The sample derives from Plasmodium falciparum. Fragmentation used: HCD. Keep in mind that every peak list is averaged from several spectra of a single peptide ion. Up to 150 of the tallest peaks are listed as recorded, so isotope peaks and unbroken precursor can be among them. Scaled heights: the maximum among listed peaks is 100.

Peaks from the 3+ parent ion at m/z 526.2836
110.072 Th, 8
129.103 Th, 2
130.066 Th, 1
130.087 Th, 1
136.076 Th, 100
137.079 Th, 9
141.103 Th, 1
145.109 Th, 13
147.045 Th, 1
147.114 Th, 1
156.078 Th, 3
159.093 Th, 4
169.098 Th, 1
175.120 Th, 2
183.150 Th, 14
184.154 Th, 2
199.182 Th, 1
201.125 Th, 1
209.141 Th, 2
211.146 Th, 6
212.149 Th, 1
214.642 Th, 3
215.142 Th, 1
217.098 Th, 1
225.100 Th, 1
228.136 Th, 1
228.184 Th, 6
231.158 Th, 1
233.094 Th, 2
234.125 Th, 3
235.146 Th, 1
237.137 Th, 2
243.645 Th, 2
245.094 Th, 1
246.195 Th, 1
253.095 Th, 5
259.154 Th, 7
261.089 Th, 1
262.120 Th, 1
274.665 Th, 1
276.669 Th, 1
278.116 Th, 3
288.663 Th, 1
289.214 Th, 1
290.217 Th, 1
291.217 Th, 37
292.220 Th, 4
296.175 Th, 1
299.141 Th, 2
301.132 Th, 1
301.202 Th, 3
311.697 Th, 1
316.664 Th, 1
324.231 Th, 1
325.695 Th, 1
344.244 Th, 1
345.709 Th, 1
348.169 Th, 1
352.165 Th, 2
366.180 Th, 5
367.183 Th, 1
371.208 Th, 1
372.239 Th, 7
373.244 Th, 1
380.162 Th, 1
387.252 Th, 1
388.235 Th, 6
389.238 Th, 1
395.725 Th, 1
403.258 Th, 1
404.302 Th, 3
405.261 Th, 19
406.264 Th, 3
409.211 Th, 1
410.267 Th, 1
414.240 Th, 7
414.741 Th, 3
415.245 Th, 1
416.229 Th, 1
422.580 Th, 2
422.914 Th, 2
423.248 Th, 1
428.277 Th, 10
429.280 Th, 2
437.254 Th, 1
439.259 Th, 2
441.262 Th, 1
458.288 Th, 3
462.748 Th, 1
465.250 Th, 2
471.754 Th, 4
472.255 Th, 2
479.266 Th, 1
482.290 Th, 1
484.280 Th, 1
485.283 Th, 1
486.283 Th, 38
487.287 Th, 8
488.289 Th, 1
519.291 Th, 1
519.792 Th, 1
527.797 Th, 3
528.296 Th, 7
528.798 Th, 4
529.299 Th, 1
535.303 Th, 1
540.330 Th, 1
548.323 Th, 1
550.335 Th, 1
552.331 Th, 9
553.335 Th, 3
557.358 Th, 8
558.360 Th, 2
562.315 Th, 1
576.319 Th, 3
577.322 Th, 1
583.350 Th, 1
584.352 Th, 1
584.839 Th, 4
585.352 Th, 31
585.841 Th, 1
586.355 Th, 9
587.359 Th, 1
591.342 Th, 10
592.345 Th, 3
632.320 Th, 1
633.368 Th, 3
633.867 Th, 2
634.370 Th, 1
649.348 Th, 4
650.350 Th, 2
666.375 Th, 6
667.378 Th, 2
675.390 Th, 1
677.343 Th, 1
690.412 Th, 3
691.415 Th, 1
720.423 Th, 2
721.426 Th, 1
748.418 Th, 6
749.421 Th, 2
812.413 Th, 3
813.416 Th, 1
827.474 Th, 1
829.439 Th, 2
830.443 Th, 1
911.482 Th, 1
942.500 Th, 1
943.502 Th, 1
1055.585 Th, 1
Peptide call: [iTRAQ4plex]-NLNVYYNFNK[iTRAQ4plex] (99%)
PTMs: an iTRAQ 4-plex tag on the N-terminus and an iTRAQ 4-plex tag on K10
Backbone bonds with an ion: 9 of 9
Residues whose order the peaks leave open: none
Peak assignments: immonium Y at 136.076, immonium Y+i at 137.079, whole tag at 145.109, int. LN at 228.136, a1 at 231.158, int. NF-CO at 234.125, b1 at 259.154, int. NF at 262.120, y3^2 at 276.669, int. YN at 278.116, y1 at 291.217, y1+i at 292.220, a2 at 344.244, b2 at 372.239, b2+i at 373.244, y2-H2O at 387.252, y2-NH3 at 388.235, y2-NH3+i at 389.238, y2 at 405.261, y2+i at 406.264, a3 at 458.288, b3 at 486.283, b3+i at 487.287, b3+2i at 488.289, y3-NH3 at 535.303, y3 at 552.331, y3+i at 553.335, a4 at 557.358, a4+i at 558.360, b4 at 585.352, b4+i at 586.355, b4+2i at 587.359, y4-NH3 at 649.348, y4-NH3+i at 650.350, y4 at 666.375, y4+i at 667.378, a5 at 720.423, a5+i at 721.426, b5 at 748.418, b5+i at 749.421, y5-NH3 at 812.413, y5-NH3+i at 813.416, y5 at 829.439, y5+i at 830.443, b6 at 911.482